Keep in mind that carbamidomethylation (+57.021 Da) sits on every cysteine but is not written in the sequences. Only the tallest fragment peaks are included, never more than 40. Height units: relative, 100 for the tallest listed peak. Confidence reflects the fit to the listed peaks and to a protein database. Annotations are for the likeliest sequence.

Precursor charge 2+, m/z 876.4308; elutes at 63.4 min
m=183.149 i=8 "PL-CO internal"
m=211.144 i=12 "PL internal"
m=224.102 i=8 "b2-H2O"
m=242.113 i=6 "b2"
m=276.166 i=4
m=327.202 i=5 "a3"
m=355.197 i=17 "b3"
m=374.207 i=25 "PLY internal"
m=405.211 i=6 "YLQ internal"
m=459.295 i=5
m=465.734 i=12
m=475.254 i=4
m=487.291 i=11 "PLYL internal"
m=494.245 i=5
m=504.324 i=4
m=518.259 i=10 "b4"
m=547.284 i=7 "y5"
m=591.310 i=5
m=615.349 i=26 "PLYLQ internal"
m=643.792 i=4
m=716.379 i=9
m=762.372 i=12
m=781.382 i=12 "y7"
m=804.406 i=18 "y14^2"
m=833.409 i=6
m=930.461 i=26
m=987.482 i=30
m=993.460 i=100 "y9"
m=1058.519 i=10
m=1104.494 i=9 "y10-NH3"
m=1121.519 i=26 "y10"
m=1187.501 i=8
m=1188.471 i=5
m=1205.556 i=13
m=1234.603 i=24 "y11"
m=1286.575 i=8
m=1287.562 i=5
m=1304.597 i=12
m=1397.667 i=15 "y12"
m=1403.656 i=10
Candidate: (carb)-TPLYLQPDAYGSLDR, probability 0.99
Modifications: carbamylation on the N-terminus | Chemical formula: C78H118N20O26 | Mass error: -3.2 ppm | Precursor neutral mass: 1750.847 Da | Order not fixed by the main ion series: P7-D8, A9-Y10, G11-R15

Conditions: The biological material was derived from Homo sapiens. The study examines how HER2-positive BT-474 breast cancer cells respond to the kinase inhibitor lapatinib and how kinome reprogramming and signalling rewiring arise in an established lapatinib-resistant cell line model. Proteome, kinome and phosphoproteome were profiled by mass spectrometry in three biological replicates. Recorded for this sample: strain: BT-474; material: cultured breast cancer cells; extract: full proteome, hydrophilic strong anion exchange fractionation; fraction: 16. The proteins were cleaved with trypsin. The data were collected using HCD fragmentation.